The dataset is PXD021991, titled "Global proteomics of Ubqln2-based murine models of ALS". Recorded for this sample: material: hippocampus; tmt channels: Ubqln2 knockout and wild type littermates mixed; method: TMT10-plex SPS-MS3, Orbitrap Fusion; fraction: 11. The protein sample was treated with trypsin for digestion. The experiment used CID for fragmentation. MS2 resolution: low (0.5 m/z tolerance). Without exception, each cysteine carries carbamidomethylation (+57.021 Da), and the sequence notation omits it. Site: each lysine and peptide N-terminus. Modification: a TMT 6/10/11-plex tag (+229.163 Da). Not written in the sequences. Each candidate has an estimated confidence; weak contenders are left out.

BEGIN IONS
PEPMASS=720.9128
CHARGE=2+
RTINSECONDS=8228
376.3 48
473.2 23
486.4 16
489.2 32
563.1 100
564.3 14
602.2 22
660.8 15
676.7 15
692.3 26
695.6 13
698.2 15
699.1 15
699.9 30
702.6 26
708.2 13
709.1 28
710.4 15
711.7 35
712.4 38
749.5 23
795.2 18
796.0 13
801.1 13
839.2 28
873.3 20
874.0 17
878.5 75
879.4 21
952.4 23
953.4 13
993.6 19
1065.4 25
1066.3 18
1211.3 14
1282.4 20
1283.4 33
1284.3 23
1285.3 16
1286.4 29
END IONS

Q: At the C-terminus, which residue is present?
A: K, lysine.

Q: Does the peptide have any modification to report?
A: No reportable modification.

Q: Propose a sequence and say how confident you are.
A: SMDEFLLK
Confidence: confident

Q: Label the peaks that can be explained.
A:
ion	m/z
y1	376.3
y2	489.2
y3	602.2
y4	749.5
y5	878.5
y6	993.6
b3	563.1
b4	692.3
b5	839.2
b6	952.4
b7	1065.4
p-H2O++	711.7
b3 isotope	564.3
y5 isotope	879.4
b6 isotope	953.4
b7 isotope	1066.3

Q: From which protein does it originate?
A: Unconventional myosin-IXa (MYO9A, B2RTY4, Homo sapiens), residues 1866 to 1873; number of other genes with the same peptide: 1.

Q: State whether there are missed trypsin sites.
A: No missed cleavages.

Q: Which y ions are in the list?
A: y1, y2, y3, y4, y5 and y6.